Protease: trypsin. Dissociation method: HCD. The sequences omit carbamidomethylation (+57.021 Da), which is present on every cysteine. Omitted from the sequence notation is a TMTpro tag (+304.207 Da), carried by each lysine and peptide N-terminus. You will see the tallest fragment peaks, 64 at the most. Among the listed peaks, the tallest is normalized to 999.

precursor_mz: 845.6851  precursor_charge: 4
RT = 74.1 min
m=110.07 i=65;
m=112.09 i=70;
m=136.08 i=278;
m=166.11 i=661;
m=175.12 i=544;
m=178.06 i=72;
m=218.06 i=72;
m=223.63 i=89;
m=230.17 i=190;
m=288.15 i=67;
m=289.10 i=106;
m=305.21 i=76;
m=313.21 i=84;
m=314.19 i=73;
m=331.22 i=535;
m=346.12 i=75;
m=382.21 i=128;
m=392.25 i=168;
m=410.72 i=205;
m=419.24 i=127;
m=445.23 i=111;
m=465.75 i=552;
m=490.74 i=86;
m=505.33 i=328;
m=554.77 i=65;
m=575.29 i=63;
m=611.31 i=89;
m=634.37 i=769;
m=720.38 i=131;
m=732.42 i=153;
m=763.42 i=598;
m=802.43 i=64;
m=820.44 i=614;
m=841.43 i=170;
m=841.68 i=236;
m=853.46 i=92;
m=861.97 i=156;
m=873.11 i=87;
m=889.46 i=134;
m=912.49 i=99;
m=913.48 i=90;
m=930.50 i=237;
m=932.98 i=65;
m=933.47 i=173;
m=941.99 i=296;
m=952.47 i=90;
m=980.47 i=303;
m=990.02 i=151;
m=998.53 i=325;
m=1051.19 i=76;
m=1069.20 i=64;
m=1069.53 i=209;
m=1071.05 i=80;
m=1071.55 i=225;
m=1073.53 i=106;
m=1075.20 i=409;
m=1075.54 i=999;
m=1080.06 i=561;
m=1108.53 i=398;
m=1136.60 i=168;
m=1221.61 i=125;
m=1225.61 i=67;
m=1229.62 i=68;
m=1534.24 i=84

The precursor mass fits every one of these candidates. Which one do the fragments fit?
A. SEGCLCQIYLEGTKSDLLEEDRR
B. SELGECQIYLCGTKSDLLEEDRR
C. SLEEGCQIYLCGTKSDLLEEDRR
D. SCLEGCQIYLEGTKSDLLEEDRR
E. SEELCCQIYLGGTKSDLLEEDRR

The answer is C. The counts of b and y ions that match are 12 for A, 22 for B, 25 for C, 12 for D and 14 for E.

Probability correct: 99%
Identified fragments: y1 175.12; y2 331.22; y2²⁺ 166.11; y3²⁺ 223.63; y4 575.29; y4²⁺ 288.15; y7 930.50; y7²⁺ 465.75; y12²⁺ 861.97; y13²⁺ 941.99; y14²⁺ 998.53; y15²⁺ 1080.06; y15³⁺ 720.38; y16²⁺ 1136.60; y19³⁺ 873.11; b1 392.25; b2 505.33; b3 634.37; b4 763.42; b5 820.44; b6 980.47; b7 1108.53; b8 1221.61; b16²⁺ 1225.61; b22³⁺ 1069.20; y2-H2O 313.21; y2-NH3 314.19; y7-H2O 912.49; y7-NH3 913.48; y12-NH3²⁺ 853.46; y13-H2O²⁺ 932.98; y13-NH3²⁺ 933.47; y14-NH3²⁺ 990.02; y15-H2O²⁺ 1071.05; y15-NH3²⁺ 1071.55; b5-H2O 802.43; a6 952.47; precursor-NH3⁴⁺ 841.43; int(GC) 218.06; int(CQ) 289.10; int(GCQ) 346.12; R-NH3 immonium 112.09; Y immonium 136.08; tag ion 305.21; precursor-NH3⁴⁺ iso1 841.68; b22³⁺ iso1 1069.53